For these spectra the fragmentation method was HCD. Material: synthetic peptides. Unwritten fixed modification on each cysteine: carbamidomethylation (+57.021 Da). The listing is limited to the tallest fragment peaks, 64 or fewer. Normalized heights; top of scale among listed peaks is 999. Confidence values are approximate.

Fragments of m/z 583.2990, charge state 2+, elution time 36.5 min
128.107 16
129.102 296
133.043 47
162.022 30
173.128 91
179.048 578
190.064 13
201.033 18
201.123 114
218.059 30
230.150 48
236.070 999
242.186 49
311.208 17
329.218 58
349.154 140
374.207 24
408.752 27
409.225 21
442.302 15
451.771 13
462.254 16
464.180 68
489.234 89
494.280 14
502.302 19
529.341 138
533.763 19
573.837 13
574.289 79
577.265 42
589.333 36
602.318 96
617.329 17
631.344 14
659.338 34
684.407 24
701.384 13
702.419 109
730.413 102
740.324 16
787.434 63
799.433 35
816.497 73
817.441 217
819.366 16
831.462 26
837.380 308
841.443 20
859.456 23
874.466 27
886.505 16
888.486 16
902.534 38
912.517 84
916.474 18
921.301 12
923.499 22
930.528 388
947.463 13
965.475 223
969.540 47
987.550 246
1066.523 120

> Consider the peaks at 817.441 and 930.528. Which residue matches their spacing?
Spacing 113.087 -> leucine or isoleucine (L/I), residue mass 113.084.

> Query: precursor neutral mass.
The expression (m/z − 1.00728) × 2 evaluates to 1164.583 Da.

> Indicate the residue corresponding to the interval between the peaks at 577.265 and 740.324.
Spacing 163.059 -> tyrosine (Y), residue mass 163.063.

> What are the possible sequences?
* VTKPYLDIGC: 99%

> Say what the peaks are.
- y1 +C, 179.048
- y2 +G, 236.070
- y3 +I, 349.154
- y4 +D, 464.180
- y5 +L, 577.265
- y6 +Y, 740.324
- y7 +P, 837.380
- y8 +K, 965.475
- y9 +T, 1066.523
- y9++, 533.763
- b2 +VT, 201.123
- b3 +K, 329.218
- b5 +PY, 589.333
- b6 +L, 702.419
- b7 +D, 817.441
- b7++, 409.225
- b8 +I, 930.528
- b9 +G, 987.550
- b9++, 494.280
- y2-H2O, 218.059
- y7-H2O, 819.366
- y8-H2O, 947.463
- b3-H2O, 311.208
- b6-H2O, 684.407
- b7-H2O, 799.433
- b8-H2O, 912.517
- b9-H2O, 969.540
- a2, 173.128
- a8, 902.534
- prec-H2O++, 574.289
- internal TK, 230.150
- internal PYL, 374.207
- internal PYLD, 489.234
- internal KPYL, 502.302
- internal PYLDI, 602.318
- internal PYLDIG, 659.338
- immonium C(cam), 133.043

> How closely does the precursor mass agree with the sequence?
The calculated m/z equals 583.2997; accordingly, the error equals -1.2 ppm.

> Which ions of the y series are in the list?
y1, y2, y3, y4, y5, y6, y7, y8 and y9.